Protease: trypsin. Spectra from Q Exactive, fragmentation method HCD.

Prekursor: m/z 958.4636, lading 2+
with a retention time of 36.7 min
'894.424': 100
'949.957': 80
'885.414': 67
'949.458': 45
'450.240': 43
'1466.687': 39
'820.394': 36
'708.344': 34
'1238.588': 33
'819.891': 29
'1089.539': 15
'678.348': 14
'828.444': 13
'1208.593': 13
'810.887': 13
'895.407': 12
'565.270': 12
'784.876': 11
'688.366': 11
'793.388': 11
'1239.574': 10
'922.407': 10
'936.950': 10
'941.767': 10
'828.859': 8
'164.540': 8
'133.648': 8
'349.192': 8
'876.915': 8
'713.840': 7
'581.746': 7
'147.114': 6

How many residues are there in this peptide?
17 amino acid residues.

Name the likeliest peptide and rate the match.
LHERGDASKEDIDTAMK (high)

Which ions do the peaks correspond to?
m/z 949.957: parent-NH3(2+)
m/z 885.414: b(16)(2+)
m/z 949.458: parent-H2O(2+)
m/z 450.240: y(4)
m/z 1466.687: b(13)
m/z 820.394: b(15)(2+) 13C
m/z 708.344: b(6)
m/z 1238.588: b(11)
m/z 819.891: b(15)(2+)
m/z 678.348: y(6)
m/z 1208.593: y(11)
m/z 810.887: b(15)-H2O(2+)
m/z 565.270: y(5)
m/z 793.388: y(7)
m/z 922.407: y(8)
m/z 349.192: y(3)
m/z 147.114: y(1)

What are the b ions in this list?
b6, b11, b13, b15 and b16.

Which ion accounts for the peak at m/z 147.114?
The ion y(1) accounts for m/z 147.114: the last residue (K), charge 1+.